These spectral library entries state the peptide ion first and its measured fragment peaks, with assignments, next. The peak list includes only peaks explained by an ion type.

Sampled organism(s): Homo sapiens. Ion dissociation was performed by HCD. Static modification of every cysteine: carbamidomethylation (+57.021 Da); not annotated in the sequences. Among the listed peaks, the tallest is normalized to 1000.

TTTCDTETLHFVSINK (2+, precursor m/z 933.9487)
'129.102' '435' y_1-H2O
'130.086' '306' y_1-NH3
'147.113' '252' y_1
'175.107' '181' a_2
'185.092' '337' b_2-H2O
'201.123' '157' int SI
'203.103' '231' b_2
'228.134' '260' int IN
'244.129' '280' y_2-NH3
'261.155' '964' y_2
'286.137' '326' b_3-H2O
'374.239' '199' y_3
'377.111' '239' int TCD
'461.272' '1000' y_4
'560.342' '393' y_5
'707.408' '591' y_6
'782.377' '261' y_13 2+
'832.897' '456' y_14 2+
'844.473' '579' y_7
'924.942' '157' precursor-H2O 2+
'957.537' '282' y_8
'1058.591' '317' y_9
'1160.486' '262' b_10
'1187.649' '323' y_10
'1288.688' '349' y_11
'1307.560' '311' b_11
'1403.698' '311' y_12
'1406.633' '233' b_12
'1407.635' '250' b_12 M+1
'1563.751' '208' y_13
Match confidence: very high

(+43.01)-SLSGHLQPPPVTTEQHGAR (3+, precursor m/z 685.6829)
'158.093' '89' y_1-NH3
'175.119' '523' y_1
'195.088' '64' int GH
'226.119' '145' b_2-H2O
'242.150' '71' int LQ
'286.151' '193' y_3-NH3
'303.178' '150' y_3
'383.696' '183' b_7 2+
'432.222' '149' b_8 2+
'450.220' '76' y_8 2+
'497.247' '64' a_5
'525.241' '162' b_5
'548.281' '108' y_10 2+
'568.294' '149' y_5
'596.807' '384' y_11 2+
'638.326' '207' b_6
'645.333' '230' y_12 2+
'697.339' '162' y_6
'766.384' '1000' b_7
'798.386' '290' y_7
'899.433' '544' y_8
'998.500' '160' y_9
'1095.554' '591' y_10
'1192.606' '168' y_11
'1289.662' '90' y_12
Match confidence: very high

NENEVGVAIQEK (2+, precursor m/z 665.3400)
'101.072' '83' immonium Q
'102.055' '189' immonium E
'129.102' '254' y_1-H2O
'130.086' '114' y_1-NH3
'147.113' '241' y_1
'216.098' '322' a_2
'226.083' '161' b_2-H2O
'244.093' '578' b_2
'276.155' '83' y_2
'343.160' '77' int NEV
'358.135' '134' b_3
'386.203' '68' y_3-H2O
'404.215' '175' y_3
'470.152' '86' b_4-NH3
'487.178' '339' b_4
'517.302' '94' y_4
'586.251' '90' b_5
'588.336' '364' y_5
'656.831' '83' precursor-NH3 2+
'687.408' '96' y_6
'744.424' '1000' y_7
'843.494' '426' y_8
'972.540' '188' y_9
'1086.585' '337' y_10
Match confidence: very high

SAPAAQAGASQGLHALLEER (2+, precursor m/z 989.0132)
'169.097' '203' int AP
'175.119' '247' y_1
'240.134' '240' int APA
'304.161' '232' y_2
'309.155' '157' b_4-H2O
'327.166' '126' b_4
'368.193' '359' int PAAQ
'380.193' '155' b_5-H2O
'398.203' '177' b_5
'433.204' '178' y_3
'439.230' '162' int PAAQA
'508.250' '86' b_6-H2O
'526.262' '92' b_6
'546.288' '186' y_4
'579.292' '113' b_7-H2O
'597.300' '104' b_7
'659.373' '195' y_5
'726.378' '91' y_14 2+
'730.413' '266' y_6
'781.903' '110' y_15-NH3 2+
'825.932' '133' y_16 2+
'867.468' '328' y_7
'909.975' '1000' y_18 2+
'980.001' '110' precursor-H2O 2+
'980.508' '225' precursor-NH3 2+
'1037.579' '261' y_9
'1165.641' '132' y_10
'1252.661' '463' y_11
'1318.649' '103' b_15
'1323.709' '201' y_12
'1380.724' '725' y_13
'1451.761' '519' y_14
'1562.794' '92' y_15-NH3
'1579.806' '262' y_15
'1650.851' '89' y_16
'1651.861' '121' y_16 M+1
Match confidence: very high